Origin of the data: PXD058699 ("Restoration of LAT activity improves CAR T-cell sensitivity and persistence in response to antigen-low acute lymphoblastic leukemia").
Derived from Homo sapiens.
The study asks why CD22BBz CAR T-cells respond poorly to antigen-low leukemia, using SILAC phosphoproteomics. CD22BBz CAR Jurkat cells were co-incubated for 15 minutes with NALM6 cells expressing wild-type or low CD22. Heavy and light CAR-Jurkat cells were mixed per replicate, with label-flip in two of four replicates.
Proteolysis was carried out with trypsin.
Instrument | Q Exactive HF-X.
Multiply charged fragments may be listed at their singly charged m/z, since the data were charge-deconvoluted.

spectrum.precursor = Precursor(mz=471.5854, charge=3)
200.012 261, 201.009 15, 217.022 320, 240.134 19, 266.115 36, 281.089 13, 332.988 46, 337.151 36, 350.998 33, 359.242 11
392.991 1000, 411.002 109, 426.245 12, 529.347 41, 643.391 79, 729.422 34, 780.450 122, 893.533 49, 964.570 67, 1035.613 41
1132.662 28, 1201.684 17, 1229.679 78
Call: LS[+79.9663]PAALHNGLLAR
Match probability: 0.99
Competing matches: nothing close
Modified residues: phosphorylation on S2 | Monoisotopic mass: 1411.7337 Da | Intensity explained: 19% | Backbone bonds with an ion: 8 of 12 | Protein match: Fibrosin-1-like protein (FBRSL1, Q9HCM7) | Location: 976-988 | Species: Homo sapiens | Measured neutral mass: 1411.734 Da
Peaks accounted for: {"281.089": "b2", "359.242": "y3", "529.347": "y5", "643.391": "y6", "780.450": "y7", "893.533": "y8", "964.570": "y9", "1035.613": "y10", "1132.662": "y11", "1201.684": "y12-H3PO4"}